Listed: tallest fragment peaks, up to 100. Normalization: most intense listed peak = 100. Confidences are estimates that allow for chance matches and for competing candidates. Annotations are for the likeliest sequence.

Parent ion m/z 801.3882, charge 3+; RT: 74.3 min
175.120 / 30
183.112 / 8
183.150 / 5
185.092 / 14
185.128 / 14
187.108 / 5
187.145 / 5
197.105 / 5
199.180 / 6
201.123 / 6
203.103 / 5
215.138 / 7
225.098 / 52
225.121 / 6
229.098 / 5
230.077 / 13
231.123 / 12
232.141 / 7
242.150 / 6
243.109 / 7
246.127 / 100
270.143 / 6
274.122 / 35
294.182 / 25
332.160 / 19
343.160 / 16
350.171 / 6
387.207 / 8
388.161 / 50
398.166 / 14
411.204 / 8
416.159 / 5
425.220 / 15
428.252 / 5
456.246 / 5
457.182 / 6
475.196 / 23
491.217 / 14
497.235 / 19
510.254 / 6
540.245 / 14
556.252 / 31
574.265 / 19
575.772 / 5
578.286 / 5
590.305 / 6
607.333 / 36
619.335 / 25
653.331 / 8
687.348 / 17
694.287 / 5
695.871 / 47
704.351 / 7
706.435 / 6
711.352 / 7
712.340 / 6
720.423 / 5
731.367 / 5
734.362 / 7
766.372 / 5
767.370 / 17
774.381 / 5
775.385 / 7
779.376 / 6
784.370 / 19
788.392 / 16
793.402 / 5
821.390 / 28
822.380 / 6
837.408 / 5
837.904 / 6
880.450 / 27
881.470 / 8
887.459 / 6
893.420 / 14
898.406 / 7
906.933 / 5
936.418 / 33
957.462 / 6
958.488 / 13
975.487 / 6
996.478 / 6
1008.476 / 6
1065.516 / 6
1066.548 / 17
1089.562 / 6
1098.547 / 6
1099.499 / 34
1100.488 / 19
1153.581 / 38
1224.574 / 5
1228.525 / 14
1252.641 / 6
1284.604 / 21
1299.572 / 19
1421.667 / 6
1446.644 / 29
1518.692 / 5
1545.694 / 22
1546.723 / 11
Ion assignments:
| m/z | ion |
|---|---|
| 175.120 | y1 |
| 232.141 | y2 |
| 619.335 | y5 |
| 734.362 | y6 |
| 821.390 | y7 |
| 411.204 | y7++ |
| 936.418 | y8 |
| 1099.499 | y9 |
| 1228.525 | y10 |
| 1299.572 | y11 |
| 1446.644 | y12 |
| 1545.694 | y13 |
| 837.408 | y14++ |
| 1008.476 | y17++ |
| 274.122 | b2 |
| 387.207 | b3 |
| 711.352 | b6-H2O |
| 712.340 | b6-NH3 |
| 246.127 | a2 |
| 343.160 | internal LDN |
| 456.246 | internal LLDN |
| 837.904 | y14++ 13C |
Suggested sequence: C[+57.0215]LLDNIKVFAEYDSDQMKGR
Reliability: near certain, 99%
Modified residues: carbamidomethylation on C1; Monoisotopic mass: 2401.1406 Da; Cleavages seen: 14 of 19; Protein's organism: Dreissena polymorpha; Order not shown by the fragments: C1-L2, D4-I6, Q16-K18

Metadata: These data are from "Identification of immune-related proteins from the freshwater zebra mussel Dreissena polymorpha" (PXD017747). Taxon: Dreissena polymorpha. Cleavage enzyme: trypsin. Instrument used: Q Exactive HF.